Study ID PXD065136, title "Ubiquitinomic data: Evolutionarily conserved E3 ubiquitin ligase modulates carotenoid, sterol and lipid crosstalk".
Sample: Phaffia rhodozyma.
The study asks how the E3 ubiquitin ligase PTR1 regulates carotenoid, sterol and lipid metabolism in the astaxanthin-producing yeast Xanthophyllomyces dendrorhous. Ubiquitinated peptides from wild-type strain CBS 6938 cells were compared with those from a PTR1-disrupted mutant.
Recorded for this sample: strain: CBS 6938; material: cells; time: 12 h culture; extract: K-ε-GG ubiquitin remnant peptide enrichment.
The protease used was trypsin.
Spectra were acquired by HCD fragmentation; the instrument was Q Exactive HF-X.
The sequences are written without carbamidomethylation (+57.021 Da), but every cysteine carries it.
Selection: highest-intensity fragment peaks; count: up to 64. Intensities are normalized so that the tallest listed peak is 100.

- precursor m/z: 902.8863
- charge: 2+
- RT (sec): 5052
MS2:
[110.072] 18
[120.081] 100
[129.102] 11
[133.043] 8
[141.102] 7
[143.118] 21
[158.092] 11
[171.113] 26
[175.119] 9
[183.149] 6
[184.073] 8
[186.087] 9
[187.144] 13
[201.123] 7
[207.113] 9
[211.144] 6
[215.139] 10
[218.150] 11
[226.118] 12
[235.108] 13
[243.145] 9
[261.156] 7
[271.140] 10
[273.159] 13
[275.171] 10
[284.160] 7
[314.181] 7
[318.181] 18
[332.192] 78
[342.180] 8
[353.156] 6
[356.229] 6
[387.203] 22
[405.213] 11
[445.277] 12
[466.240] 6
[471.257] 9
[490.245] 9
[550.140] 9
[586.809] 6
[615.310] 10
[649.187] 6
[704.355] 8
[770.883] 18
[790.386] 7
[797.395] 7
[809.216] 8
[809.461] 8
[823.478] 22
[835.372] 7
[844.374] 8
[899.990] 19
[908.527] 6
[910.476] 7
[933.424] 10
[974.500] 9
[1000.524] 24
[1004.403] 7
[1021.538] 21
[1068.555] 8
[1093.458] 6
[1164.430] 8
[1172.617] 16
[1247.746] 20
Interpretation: GLFSFCCGGDGSDLK[GG]A
Match probability: 99%
PTMs: a diglycine remnant of ubiquitin on K15 | Matched intensity: 40% | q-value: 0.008 | Taxon: Phaffia rhodozyma | Observed mass: 1803.758 Da
Marked peaks: y2+ = 332.19, y3+ = 445.28, y6+ = 704.36, y9+ = 933.42, y10+ = 1093.46, b2+ = 171.11, b3+ = 318.18, b4+ = 405.21, y2-H2O+ = 314.18, b4-H2O+ = 387.20, a2+ = 143.12, int(DLK[GG]) = 471.26, F immonium = 120.08, C(cam) immonium = 133.04